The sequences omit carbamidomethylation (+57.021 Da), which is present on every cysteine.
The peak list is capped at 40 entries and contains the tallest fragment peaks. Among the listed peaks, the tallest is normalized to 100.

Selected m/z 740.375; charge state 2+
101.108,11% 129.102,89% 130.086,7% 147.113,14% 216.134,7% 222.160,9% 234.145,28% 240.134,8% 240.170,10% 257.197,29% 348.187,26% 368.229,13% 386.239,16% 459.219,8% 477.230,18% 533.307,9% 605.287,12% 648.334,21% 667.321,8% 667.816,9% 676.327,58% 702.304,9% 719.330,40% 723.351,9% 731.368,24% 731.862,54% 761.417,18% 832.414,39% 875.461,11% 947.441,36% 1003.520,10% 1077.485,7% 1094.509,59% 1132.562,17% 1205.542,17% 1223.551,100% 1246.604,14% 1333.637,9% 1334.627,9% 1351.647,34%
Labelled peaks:
147.113: y1
234.145: y2
348.187: y3
477.230: y4
605.287: y5
719.330: y6
832.414: y7
947.441: y8
1094.509: y9
1223.551: y10
1351.647: y11
676.327: y11 2+
257.197: b2
386.239: b3
533.307: b4
648.334: b5
761.417: b6
875.461: b7
1003.520: b8
1132.562: b9
1246.604: b10
1333.637: b11
667.321: b11 2+
129.102: y1-H2O
130.086: y1-NH3
216.134: y2-H2O
459.219: y4-H2O
702.304: y6-NH3
1077.485: y9-NH3
1205.542: y10-H2O
1334.627: y11-NH3
667.816: y11-NH3 2+
240.170: b2-NH3
368.229: b3-H2O
101.108: a1
731.368: precursor-H2O 2+
731.862: precursor-NH3 2+
Best match: KKEFDINQQ[+0.9840]NSK
ID confidence: 0.98
Elemental formula: C63H102N18O23
Share of listed intensity explained: 97%
Cleavages seen: 11 of 11
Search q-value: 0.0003
From protein: Myosin-6 (MYH6, P13533)
Species: Homo sapiens

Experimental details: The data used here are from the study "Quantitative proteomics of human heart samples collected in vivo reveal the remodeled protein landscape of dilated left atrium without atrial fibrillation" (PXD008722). Species: Homo sapiens. Conditions of this sample: material: right atrium biopsy; clinical group: mitral valve regurgitation; fraction: 1. Proteins were digested with trypsin. MS/MS on Q Exactive, fragmentation by HCD.